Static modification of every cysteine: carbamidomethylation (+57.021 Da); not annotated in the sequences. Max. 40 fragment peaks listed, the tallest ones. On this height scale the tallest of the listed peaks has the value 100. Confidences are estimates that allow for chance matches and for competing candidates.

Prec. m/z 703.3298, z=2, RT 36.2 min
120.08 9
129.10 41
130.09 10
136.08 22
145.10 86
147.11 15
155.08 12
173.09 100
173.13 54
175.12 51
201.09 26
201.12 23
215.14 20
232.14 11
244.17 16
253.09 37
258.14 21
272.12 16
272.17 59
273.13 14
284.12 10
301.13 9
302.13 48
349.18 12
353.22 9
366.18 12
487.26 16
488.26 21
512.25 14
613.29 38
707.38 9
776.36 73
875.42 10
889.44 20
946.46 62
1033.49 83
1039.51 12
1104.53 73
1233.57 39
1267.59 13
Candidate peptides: {"TAEASGLYTYSSR": "99%"}
Molecular formula: C60H92N16O23
Calculated monoisotopic mass: 1404.6521 Da
Precursor mass error: -5.0 ppm
Share of listed intensity explained: 66%
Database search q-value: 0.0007
Precursor neutral mass: 1404.645 Da
Order not shown by the fragments: T1-A2
What each peak is:
| m/z | ion |
|---|---|
| 136.08 | Imm-Y |
| 145.10 | a2 |
| 155.08 | b2-H2O |
| 173.09 | b2 |
| 175.12 | y1 |
| 201.09 | int. AE |
| 258.14 | int. SGL |
| 272.12 | int. AEA |
| 284.12 | b3-H2O |
| 302.13 | b3 |
| 349.18 | y3 |
| 512.25 | y4 |
| 613.29 | y5 |
| 776.36 | y6 |
| 889.44 | y7 |
| 946.46 | y8 |
| 1033.49 | y9 |
| 1104.53 | y10 |
| 1233.57 | y11 |

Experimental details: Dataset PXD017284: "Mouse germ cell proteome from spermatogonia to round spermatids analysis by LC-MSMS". Taxon: Mus musculus. Sample conditions: material: male germ cells; time: round spermatids; fraction: fraction 1. enzyme=trypsin. Instrument: Q Exactive HF, HCD.